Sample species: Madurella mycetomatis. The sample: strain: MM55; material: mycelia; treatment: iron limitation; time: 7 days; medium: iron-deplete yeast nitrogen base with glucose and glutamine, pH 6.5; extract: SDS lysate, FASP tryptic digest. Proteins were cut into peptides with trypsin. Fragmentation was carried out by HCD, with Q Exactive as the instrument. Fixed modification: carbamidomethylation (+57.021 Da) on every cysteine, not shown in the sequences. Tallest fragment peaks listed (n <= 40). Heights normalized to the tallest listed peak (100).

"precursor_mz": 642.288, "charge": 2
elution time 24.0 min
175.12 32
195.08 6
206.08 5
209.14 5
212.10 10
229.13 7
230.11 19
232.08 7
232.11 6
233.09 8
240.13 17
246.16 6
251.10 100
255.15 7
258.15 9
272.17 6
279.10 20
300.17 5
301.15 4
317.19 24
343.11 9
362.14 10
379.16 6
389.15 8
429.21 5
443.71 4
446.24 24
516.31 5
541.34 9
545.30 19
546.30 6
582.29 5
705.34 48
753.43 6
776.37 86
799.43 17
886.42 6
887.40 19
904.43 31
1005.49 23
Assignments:
175.12 → y1
246.16 → y2
317.19 → y3
446.24 → y4
545.30 → y5
705.34 → y6
776.37 → y7
904.43 → y8
1005.49 → y9
279.10 → b2
229.13 → y2-NH3
300.17 → y3-NH3
429.21 → y4-NH3
886.42 → y8-H2O
887.40 → y8-NH3
443.71 → y8-H2O 2+
362.14 → b3-H2O
251.10 → a2
212.10 → internal-TQ-H2O
230.11 → internal-TQ
232.08 → internal-AC
301.15 → internal-TQA
389.15 → internal-CVE
Suggested sequence: DYTQACVEAAR (0.99)
Modifications: only the fixed ones
Calculated monoisotopic mass: 1282.5612 Da
Cleavages seen: 9 of 10
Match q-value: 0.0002
Source protein: Orotidine 5'-phosphate decarboxylase (MMYC01_201197, A0A175VS03)
Location: 266-276
Protein's organism: Madurella mycetomatis
Measured neutral mass: 1282.561 Da
Cleavage: one end was not made by the enzyme